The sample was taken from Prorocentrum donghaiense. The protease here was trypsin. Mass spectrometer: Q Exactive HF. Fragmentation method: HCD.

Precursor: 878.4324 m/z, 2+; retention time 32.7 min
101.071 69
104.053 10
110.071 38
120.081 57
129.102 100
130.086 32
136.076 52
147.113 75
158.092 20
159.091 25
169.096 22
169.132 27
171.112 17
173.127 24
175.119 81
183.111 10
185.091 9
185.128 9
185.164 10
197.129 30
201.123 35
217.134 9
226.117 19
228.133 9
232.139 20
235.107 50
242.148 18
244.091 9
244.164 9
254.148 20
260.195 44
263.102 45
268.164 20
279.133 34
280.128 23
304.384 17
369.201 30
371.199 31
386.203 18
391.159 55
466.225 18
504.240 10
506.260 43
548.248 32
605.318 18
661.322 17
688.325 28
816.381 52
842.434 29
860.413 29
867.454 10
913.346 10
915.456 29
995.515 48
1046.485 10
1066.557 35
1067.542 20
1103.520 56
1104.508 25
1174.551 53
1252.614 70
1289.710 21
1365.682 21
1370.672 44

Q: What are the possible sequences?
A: VTANPVAGMVGAPSEAER (prob. 90%)

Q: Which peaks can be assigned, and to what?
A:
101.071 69 ?
104.053 10 Imm-M
110.071 38 ?
120.081 57 ?
129.102 100 ?
130.086 32 ?
136.076 52 ?
147.113 75 ?
158.092 20 y1-NH3
159.091 25 ?
169.096 22 ?
169.132 27 ?
171.112 17 ?
173.127 24 a2
175.119 81 y1
183.111 10 b2-H2O
185.091 9 ?
185.128 9 ?
185.164 10 ?
197.129 30 ?
201.123 35 b2
217.134 9 ?
226.117 19 internal GAP
228.133 9 internal VAG
232.139 20 ?
235.107 50 ?
242.148 18 ?
244.091 9 ?
244.164 9 a3
254.148 20 b3-H2O
260.195 44 ?
263.102 45 ?
268.164 20 internal PVA
279.133 34 ?
280.128 23 ?
304.384 17 ?
369.201 30 ?
371.199 31 ?
386.203 18 b4
391.159 55 ?
466.225 18 b5-NH3
504.240 10 y4
506.260 43 ?
548.248 32 ?
605.318 18 ?
661.322 17 ?
688.325 28 y6
816.381 52 y8
842.434 29 ?
860.413 29 ?
867.454 10 ?
913.346 10 ?
915.456 29 y9
995.515 48 ?
1046.485 10 y10
1066.557 35 ?
1067.542 20 ?
1103.520 56 y11
1104.508 25 ?
1174.551 53 y12
1252.614 70 ?
1289.710 21 ?
1365.682 21 ?
1370.672 44 y14

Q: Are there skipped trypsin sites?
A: There are none.

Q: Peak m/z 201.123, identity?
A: The identity of the m/z 201.123 peak is b2: the first 2 residues (VT), charge 1+.

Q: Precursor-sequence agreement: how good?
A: The computed m/z is 878.4383; the error is therefore -6.8 ppm.